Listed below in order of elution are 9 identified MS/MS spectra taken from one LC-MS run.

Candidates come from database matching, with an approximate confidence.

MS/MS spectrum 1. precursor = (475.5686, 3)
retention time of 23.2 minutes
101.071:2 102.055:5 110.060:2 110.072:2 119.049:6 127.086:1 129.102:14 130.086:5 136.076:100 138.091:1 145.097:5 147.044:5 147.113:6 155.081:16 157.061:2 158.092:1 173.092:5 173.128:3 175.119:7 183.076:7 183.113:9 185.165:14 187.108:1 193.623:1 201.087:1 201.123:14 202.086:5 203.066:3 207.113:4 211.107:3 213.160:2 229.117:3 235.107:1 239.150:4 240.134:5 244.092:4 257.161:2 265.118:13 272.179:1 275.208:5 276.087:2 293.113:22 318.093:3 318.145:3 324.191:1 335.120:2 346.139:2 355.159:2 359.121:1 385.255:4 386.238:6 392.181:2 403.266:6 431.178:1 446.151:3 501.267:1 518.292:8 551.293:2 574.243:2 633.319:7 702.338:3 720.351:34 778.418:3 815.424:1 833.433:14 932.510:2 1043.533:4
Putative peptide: EAYEVLSDDQKK [0.99]
Molecular formula: C61H97N15O24 | Calculated mass: 1423.6831 Da | Organism: Priestia megaterium
Matched peaks:
- Q immonium, 101.071
- a_1+, 102.055
- y_1-H2O+, 129.102
- y_1-NH3+, 130.086
- Y immonium, 136.076
- y_1+, 147.113
- a_2+, 173.092
- int(LS-CO), 173.128
- b_2-H2O+, 183.076
- int(LS-H2O), 183.113
- int(VL-CO), 185.165
- y_3-NH3++, 193.623
- b_2+, 201.087
- int(LS), 201.123
- int(SD), 203.066
- int(AY-CO), 207.113
- int(EV-H2O), 211.107
- int(VL), 213.160
- int(EV), 229.117
- int(AY), 235.107
- int(DQ), 244.092
- int(QK), 257.161
- int(YE-CO), 265.118
- y_2+, 275.208
- int(YE), 293.113
- int(SDD), 318.093
- b_3-H2O+, 346.139
- int(DDQ), 359.121
- y_3-H2O+, 385.255
- y_3-NH3+, 386.238
- int(YEV), 392.181
- y_3+, 403.266
- int(LSDD), 431.178
- int(SDDQ), 446.151
- y_4-NH3+, 501.267
- y_4+, 518.292
- y_5+, 633.319
- y_6-H2O+, 702.338
- y_6+, 720.351
- y_7-H2O+, 815.424
- y_7+, 833.433
- y_8+, 932.510
- y_9-H2O+, 1043.533

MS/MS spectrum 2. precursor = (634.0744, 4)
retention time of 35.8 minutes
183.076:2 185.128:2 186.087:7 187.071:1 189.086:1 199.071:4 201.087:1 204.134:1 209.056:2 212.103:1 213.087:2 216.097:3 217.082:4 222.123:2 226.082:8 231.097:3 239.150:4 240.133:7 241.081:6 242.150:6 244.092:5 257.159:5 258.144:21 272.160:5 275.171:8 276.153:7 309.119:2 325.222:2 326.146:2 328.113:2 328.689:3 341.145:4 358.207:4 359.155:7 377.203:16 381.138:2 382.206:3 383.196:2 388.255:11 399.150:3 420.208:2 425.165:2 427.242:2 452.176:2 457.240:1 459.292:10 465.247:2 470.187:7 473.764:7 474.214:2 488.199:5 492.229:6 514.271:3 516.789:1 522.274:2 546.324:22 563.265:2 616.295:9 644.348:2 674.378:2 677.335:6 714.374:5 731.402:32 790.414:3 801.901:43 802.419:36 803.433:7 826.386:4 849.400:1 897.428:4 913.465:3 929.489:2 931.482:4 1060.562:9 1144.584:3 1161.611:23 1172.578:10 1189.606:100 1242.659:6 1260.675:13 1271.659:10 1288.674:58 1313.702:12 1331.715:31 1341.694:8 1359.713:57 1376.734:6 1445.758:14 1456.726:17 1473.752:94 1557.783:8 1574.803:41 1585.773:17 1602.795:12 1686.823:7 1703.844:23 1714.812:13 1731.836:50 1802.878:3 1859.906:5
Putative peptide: RQAASYIRNEVANEEAGQSALQK [0.99]
Molecular formula: C105H173N35O38 | Calculated mass: 2532.2681 Da | Organism: Priestia megaterium
Matched peaks:
- int(EA-H2O), 183.076
- int(AL), 185.128
- int(AN), 186.087
- int(EA), 201.087
- int(QS), 216.097
- int(NE-H2O), 226.082
- int(LQ), 242.150
- int(NE), 244.092
- y_2-H2O+, 257.159
- y_2-NH3+, 258.144
- int(SAL), 272.160
- y_2+, 275.171
- y_6-H2O++, 328.689
- y_3+, 388.255
- b_4+, 427.242
- y_9-H2O++, 457.240
- y_4+, 459.292
- b_8-NH3++, 465.247
- b_8++, 473.764
- b_5+, 514.271
- b_9-NH3++, 522.274
- y_5+, 546.324
- y_6+, 674.378
- b_6+, 677.335
- y_7-NH3+, 714.374
- y_7+, 731.402
- b_7+, 790.414
- b_14++, 801.901
- y_9-H2O+, 913.465
- b_8-NH3+, 929.489
- y_9+, 931.482
- b_9+, 1060.562
- a_10+, 1161.611
- b_10-NH3+, 1172.578
- b_10+, 1189.606
- a_11+, 1260.675
- b_11+, 1288.674
- a_12+, 1331.715
- b_12-H2O+, 1341.694
- b_12+, 1359.713
- a_13+, 1445.758
- b_13-NH3+, 1456.726
- b_13+, 1473.752
- a_14+, 1574.803
- b_14-NH3+, 1585.773
- b_14+, 1602.795
- a_15+, 1703.844
- b_15-NH3+, 1714.812
- b_15+, 1731.836
- b_16+, 1802.878
- b_17+, 1859.906

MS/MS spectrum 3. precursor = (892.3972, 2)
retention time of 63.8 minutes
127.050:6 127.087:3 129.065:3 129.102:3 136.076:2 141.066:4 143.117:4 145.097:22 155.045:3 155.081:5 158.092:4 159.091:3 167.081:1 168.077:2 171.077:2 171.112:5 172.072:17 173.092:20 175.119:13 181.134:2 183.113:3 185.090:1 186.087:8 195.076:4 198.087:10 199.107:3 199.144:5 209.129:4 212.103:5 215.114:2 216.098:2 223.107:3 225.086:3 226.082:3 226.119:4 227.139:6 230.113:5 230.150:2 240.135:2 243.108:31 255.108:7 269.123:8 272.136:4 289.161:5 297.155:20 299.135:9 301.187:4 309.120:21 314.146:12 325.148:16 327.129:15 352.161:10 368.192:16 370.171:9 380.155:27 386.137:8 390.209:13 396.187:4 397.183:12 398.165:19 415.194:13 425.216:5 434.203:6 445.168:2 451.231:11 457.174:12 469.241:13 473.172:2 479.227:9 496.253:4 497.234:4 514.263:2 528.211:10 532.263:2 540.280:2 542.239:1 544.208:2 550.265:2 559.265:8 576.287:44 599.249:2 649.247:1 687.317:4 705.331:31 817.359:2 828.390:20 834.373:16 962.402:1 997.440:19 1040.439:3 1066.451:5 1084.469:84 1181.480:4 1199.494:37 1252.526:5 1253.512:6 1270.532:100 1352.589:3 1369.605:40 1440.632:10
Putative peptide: TAGNAVADSYEEWTNR [0.99]
Molecular formula: C75H110N22O29 | Calculated mass: 1782.7809 Da | Organism: Priestia megaterium
Matched peaks:
- int(AG), 129.065
- Y immonium, 136.076
- int(AV-CO), 143.117
- a_2+, 145.097
- b_2-H2O+, 155.081
- y_1-NH3+, 158.092
- W immonium, 159.091
- int(AV), 171.112
- int(GN), 172.072
- b_2+, 173.092
- y_1+, 175.119
- int(NA), 186.087
- int(TN-H2O), 198.087
- b_3-H2O+, 212.103
- int(TN), 216.098
- b_3+, 230.113
- int(AGN), 243.108
- y_2-NH3+, 272.136
- y_2+, 289.161
- int(AGNA), 314.146
- b_4-NH3+, 327.129
- y_3+, 390.209
- b_5-H2O+, 397.183
- b_5-NH3+, 398.165
- b_5+, 415.194
- int(EEW), 445.168
- b_6-H2O+, 496.253
- b_6-NH3+, 497.234
- b_6+, 514.263
- y_4-NH3+, 559.265
- y_4+, 576.287
- y_5-H2O+, 687.317
- y_5+, 705.331
- y_6+, 834.373
- y_7+, 997.440
- y_8-H2O+, 1066.451
- y_8+, 1084.469
- y_9-H2O+, 1181.480
- y_9+, 1199.494
- y_10-H2O+, 1252.526
- y_10-NH3+, 1253.512
- y_10+, 1270.532
- y_11+, 1369.605
- y_12+, 1440.632

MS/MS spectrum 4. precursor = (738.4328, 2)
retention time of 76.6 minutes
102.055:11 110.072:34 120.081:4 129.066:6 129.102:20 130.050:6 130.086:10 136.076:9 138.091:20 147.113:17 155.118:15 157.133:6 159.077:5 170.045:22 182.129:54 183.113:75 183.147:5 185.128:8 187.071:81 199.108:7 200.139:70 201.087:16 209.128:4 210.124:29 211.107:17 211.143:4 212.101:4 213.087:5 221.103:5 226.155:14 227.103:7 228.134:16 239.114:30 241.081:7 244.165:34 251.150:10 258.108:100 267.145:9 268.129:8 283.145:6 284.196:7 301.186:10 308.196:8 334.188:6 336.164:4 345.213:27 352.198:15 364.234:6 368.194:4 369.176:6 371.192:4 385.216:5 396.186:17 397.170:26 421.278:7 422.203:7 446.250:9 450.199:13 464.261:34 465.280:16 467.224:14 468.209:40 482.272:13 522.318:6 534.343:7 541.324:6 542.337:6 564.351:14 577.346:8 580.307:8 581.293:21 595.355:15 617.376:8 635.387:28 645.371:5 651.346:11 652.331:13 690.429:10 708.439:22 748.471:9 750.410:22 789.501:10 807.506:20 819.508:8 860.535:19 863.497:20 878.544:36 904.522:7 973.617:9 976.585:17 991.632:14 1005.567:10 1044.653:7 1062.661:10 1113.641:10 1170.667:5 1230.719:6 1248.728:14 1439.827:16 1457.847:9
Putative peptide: QVGEALAVLLHTPK [0.99]
Molecular formula: C67H114N18O19 | Calculated mass: 1474.8508 Da | Organism: Priestia megaterium
Matched peaks:
- E immonium, 102.055
- H immonium, 110.072
- y_1-H2O+, 129.102
- y_1-NH3+, 130.086
- y_1+, 147.113
- int(AL-CO), 157.133
- int(GE-CO), 159.077
- int(AL), 185.128
- int(GE), 187.071
- int(TP), 199.108
- a_2+, 200.139
- int(EA), 201.087
- b_2-H2O+, 210.124
- b_2-NH3+, 211.107
- int(HT-H2O), 221.103
- y_2-H2O+, 226.155
- b_2+, 228.134
- int(HT), 239.114
- y_2+, 244.165
- int(LH), 251.150
- int(GEA), 258.108
- b_3-H2O+, 267.145
- b_3-NH3+, 268.129
- int(LAV), 284.196
- int(LHT-H2O), 334.188
- int(HTP), 336.164
- y_3+, 345.213
- int(LHT), 352.198
- int(LLH), 364.234
- int(GEAL), 371.192
- b_4-H2O+, 396.186
- b_4-NH3+, 397.170
- y_4-H2O+, 464.261
- int(LLHT), 465.280
- b_5-H2O+, 467.224
- b_5-NH3+, 468.209
- y_4+, 482.272
- y_5-H2O+, 577.346
- b_6-H2O+, 580.307
- b_6-NH3+, 581.293
- y_5+, 595.355
- b_7-H2O+, 651.346
- b_7-NH3+, 652.331
- y_6-H2O+, 690.429
- y_6+, 708.439
- b_8-H2O+, 750.410
- y_7-H2O+, 789.501
- y_7+, 807.506
- y_8-H2O+, 860.535
- b_9-H2O+, 863.497
- y_8+, 878.544
- y_9-H2O+, 973.617
- b_10-H2O+, 976.585
- y_9+, 991.632
- y_10-H2O+, 1044.653
- y_10+, 1062.661
- b_11-H2O+, 1113.641
- y_12-H2O+, 1230.719
- y_12+, 1248.728

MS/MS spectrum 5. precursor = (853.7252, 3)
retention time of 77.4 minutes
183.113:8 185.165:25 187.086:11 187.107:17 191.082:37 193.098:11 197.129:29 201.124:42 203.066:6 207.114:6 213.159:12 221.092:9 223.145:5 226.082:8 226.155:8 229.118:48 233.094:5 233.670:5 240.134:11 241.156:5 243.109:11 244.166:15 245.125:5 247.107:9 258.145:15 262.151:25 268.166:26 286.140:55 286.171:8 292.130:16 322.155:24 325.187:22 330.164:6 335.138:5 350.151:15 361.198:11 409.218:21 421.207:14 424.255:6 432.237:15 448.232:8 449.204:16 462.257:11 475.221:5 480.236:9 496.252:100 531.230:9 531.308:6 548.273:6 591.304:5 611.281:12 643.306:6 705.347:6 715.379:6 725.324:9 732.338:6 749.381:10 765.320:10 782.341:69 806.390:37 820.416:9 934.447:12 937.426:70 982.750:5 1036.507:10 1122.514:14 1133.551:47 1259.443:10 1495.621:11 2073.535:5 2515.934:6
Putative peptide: DLGYVGGQTTDSMTPVMTNESVEK [0.90]
Molecular formula: C106H171N27O42S2 | Calculated mass: 2558.1516 Da | Organism: Priestia megaterium
Matched peaks:
- a_2+, 201.124
- b_2+, 229.118
- int(GGQ), 243.109
- a_3+, 258.145
- b_3+, 286.140
- a_4+, 421.207
- b_4+, 449.204
- y_4+, 462.257
- b_5+, 548.273
- y_5+, 591.304
- y_6+, 705.347
- y_7+, 806.390
- y_8+, 937.426
- y_9+, 1036.507
- y_10+, 1133.551

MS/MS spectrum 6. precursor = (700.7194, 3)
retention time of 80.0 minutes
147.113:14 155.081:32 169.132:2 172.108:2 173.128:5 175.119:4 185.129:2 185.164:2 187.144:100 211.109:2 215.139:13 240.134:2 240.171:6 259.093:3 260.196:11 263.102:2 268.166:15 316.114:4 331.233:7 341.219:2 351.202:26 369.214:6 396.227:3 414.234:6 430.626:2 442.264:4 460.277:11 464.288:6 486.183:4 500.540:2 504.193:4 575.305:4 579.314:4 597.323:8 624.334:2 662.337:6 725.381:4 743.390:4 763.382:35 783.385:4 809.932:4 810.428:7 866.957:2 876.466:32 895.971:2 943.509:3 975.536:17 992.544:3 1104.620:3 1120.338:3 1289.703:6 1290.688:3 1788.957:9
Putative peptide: TLPGLTIDGEKVITSDEALK [0.99]
Molecular formula: C92H158N22O33 | Calculated mass: 2099.1362 Da | Organism: Priestia megaterium
Matched peaks:
- y_1+, 147.113
- int(PG), 155.081
- int(AL), 185.129
- a_2+, 187.144
- b_2+, 215.139
- y_2+, 260.196
- int(LPG), 268.166
- int(DEA), 316.114
- y_3+, 331.233
- a_4+, 341.219
- b_4-H2O+, 351.202
- b_4+, 369.214
- int(GEKV), 414.234
- y_4-H2O+, 442.264
- y_4+, 460.277
- b_5-H2O+, 464.288
- y_5+, 575.305
- int(PGLTID), 597.323
- y_6+, 662.337
- y_7+, 763.382
- y_15++, 809.932
- y_15++ isotope, 810.428
- y_8+, 876.466
- y_18++, 943.509
- y_9+, 975.536
- y_12+, 1289.703
- y_17+, 1788.957

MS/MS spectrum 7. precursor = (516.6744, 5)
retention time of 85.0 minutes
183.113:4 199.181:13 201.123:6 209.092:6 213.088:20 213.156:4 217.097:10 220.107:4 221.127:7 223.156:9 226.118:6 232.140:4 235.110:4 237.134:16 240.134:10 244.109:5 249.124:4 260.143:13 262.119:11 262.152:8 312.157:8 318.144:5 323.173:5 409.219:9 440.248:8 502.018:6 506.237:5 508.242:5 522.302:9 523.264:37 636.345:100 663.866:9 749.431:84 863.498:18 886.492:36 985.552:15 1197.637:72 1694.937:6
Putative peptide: GVFNKETFSIMKPDVHILNFSR [0.90]
Molecular formula: C118H183N31O32S | Calculated mass: 2578.3366 Da | Organism: Priestia megaterium
Matched peaks:
- int(SI-H2O), 183.113
- int(SI), 201.123
- int(PD), 213.088
- int(FS-H2O), 217.097
- int(TF-CO), 221.127
- int(FS), 235.110
- int(VH), 237.134
- int(TF), 249.124
- int(MK), 260.143
- int(FN), 262.119
- y_2+, 262.152
- int(PDV), 312.157
- y_3+, 409.219
- int(KPDV), 440.248
- y_4-NH3+, 506.237
- y_4+, 523.264
- y_5+, 636.345
- y_6+, 749.431
- y_7+, 886.492
- y_8+, 985.552
- y_10+, 1197.637

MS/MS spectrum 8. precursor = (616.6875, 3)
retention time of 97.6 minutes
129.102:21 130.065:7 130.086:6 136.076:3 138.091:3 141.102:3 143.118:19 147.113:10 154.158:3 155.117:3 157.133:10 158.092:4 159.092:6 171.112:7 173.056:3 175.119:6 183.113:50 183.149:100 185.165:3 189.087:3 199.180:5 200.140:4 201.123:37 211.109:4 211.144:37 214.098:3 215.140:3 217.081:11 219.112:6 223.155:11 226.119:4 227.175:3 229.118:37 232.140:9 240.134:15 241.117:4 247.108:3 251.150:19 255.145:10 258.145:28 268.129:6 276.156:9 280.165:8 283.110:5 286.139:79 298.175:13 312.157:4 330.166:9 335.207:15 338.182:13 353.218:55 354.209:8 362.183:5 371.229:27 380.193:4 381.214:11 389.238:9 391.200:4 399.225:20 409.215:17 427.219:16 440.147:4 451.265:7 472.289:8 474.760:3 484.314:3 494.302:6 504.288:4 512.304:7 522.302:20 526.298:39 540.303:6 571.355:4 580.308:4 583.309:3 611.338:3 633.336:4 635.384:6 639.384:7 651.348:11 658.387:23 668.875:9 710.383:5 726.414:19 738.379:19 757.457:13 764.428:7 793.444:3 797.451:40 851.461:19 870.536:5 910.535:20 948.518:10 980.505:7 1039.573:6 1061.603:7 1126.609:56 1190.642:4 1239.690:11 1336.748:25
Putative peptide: LDGIIPISELASLHIEK [0.99]
Molecular formula: C84H142N20O26 | Calculated mass: 1847.0404 Da | Organism: Priestia megaterium
Matched peaks:
- y_1-H2O+, 129.102
- y_1-NH3+, 130.086
- int(GI-CO), 143.118
- y_1+, 147.113
- int(GI), 171.112
- int(DG), 173.056
- int(IP-CO), 183.149
- int(SE-CO), 189.087
- int(II-CO), 199.180
- a_2+, 201.123
- b_2-H2O+, 211.109
- int(IP), 211.144
- int(SE), 217.081
- int(LH-CO), 223.155
- int(II), 227.175
- b_2+, 229.118
- int(LH), 251.150
- a_3+, 258.145
- b_3-H2O+, 268.129
- y_2+, 276.156
- int(PIS-H2O), 280.165
- b_3+, 286.139
- int(PIS), 298.175
- int(ISE-H2O), 312.157
- int(ISE), 330.166
- int(SLH), 338.182
- int(HIE-H2O), 362.183
- y_3-H2O+, 371.229
- int(HIE), 380.193
- b_4-H2O+, 381.214
- y_3+, 389.238
- b_4+, 399.225
- int(PISE), 427.219
- int(SLHI), 451.265
- a_5+, 484.314
- b_5-H2O+, 494.302
- b_5+, 512.304
- y_4+, 526.298
- int(PISEL), 540.303
- y_11-H2O++, 611.338
- y_5+, 639.384
- y_12++, 668.875
- y_6+, 726.414
- y_7+, 797.451
- y_8+, 910.535
- y_9+, 1039.573
- y_10+, 1126.609
- y_11+, 1239.690
- y_12+, 1336.748

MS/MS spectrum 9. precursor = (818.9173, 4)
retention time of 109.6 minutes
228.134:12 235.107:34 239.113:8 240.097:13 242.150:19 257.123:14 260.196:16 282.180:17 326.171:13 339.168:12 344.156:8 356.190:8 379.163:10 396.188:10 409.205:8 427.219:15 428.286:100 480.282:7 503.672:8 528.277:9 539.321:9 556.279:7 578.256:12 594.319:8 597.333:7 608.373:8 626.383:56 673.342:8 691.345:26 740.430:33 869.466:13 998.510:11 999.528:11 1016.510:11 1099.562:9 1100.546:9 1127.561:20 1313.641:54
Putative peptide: YAISGAQPVETFVGALQQVWEEENPTPALK [0.90]
Molecular formula: C149H226N36O47 | Calculated mass: 3271.6401 Da | Organism: Priestia megaterium
Matched peaks:
- int(QV), 228.134
- b_2+, 235.107
- int(LQ), 242.150
- int(QQ), 257.123
- y_2+, 260.196
- int(PAL), 282.180
- int(PVE), 326.171
- int(SGAQ), 344.156
- int(QQV), 356.190
- int(PVET), 427.219
- y_4+, 428.286
- int(PTPAL), 480.282
- y_6-H2O+, 608.373
- y_6+, 626.383
- b_7-H2O+, 673.342
- b_7+, 691.345
- y_7+, 740.430
- y_8+, 869.466
- y_9+, 998.510
- b_10+, 1016.510
- b_11-H2O+, 1099.562
- b_11-NH3+, 1100.546
- y_10+, 1127.561
- y_11+, 1313.641

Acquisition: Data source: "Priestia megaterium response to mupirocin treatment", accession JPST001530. The sample is from Priestia megaterium NBRC 15308 = ATCC 14581. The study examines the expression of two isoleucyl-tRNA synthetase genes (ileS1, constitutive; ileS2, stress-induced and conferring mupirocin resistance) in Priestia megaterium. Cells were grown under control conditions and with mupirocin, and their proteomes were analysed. Sample conditions: strain: NBRC 15308 (ATCC 14581). The digesting enzyme was trypsin. Mass spectrometer: Q Exactive.